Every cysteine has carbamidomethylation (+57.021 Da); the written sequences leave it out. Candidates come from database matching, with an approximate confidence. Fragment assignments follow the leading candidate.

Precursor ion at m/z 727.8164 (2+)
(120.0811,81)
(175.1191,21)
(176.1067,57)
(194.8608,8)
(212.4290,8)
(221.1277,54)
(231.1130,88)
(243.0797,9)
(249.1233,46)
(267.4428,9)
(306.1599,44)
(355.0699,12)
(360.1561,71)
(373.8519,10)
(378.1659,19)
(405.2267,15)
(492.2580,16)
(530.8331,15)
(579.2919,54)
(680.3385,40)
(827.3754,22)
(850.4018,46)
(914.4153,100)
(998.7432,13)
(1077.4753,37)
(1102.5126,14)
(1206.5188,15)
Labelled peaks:
m/z 175.1191: y1+
m/z 306.1599: y2+
m/z 405.2267: y3+
m/z 492.2580: y4+
m/z 579.2919: y5+
m/z 680.3385: y6+
m/z 827.3754: y7+
m/z 914.4153: y8+
m/z 1077.4753: y9+
m/z 1206.5188: y10+
m/z 249.1233: b2+
m/z 378.1659: b3+
m/z 231.1130: b2-H2O+
m/z 360.1561: b3-H2O+
m/z 221.1277: a2+
m/z 120.0811: imm(F)
Candidate sequences:
1. FTEYSM(ox)TSSVMR, probability 99%
Modified residues: oxidation on M6 | Chemical formula: C61H95N15O22S2 | Calculated monoisotopic mass: 1453.6218 Da | Share of listed intensity explained: 78% | Protein match: Protein LTV1 homolog (LTV1, Q96GA3) | Precursor neutral mass: 1453.618 Da | Residues whose order the peaks leave open: F1-T2

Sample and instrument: The analysed material came from Homo sapiens. Proteolysis was carried out with trypsin. Which fragmentation method? HCD.